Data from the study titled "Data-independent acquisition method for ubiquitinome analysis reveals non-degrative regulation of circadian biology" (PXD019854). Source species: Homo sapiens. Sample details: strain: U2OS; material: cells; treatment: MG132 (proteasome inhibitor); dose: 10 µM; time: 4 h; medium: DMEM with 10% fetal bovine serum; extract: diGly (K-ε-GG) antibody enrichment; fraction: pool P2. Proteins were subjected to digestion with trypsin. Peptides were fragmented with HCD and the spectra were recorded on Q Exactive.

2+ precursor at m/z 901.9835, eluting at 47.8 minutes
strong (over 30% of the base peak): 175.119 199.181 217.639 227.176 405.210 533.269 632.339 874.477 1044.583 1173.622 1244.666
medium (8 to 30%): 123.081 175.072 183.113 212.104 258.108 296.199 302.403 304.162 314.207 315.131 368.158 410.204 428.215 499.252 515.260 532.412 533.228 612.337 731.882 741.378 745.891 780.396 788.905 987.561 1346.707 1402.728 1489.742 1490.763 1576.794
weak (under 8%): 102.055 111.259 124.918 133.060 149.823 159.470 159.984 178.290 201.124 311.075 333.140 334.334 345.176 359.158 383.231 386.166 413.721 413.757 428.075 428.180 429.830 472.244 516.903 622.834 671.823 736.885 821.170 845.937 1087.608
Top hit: LLSSGTAEGLK(gg)VQTER
How sure: 0.99
Matched intensity: 68%
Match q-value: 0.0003
Organism: Homo sapiens
Precursor neutral mass: 1801.952 Da
Fragment annotation: 175.12 is y1, 304.16 is y2, 405.21 is y3, 533.27 is y4, 632.34 is y5, 874.48 is y6, 987.56 is y7, 1044.58 is y8, 1173.62 is y9, 1244.67 is y10, 622.83 is y10++, 1402.73 is y12, 1576.79 is y14, 788.91 is y14++, 227.18 is b2, 314.21 is b3, 515.26 is y4-H2O, 780.40 is y14-NH3++, 296.20 is b3-H2O, 383.23 is b4-H2O, 612.34 is b7-H2O, 741.38 is b8-H2O, 199.18 is a2, 175.07 is SS internal, 183.11 is LS-H2O internal, 201.12 is LS internal, 258.11 is AEG internal, 333.14 is SSGT internal, 345.18 is LSSG internal, 359.16 is QTE internal, 102.06 is E immonium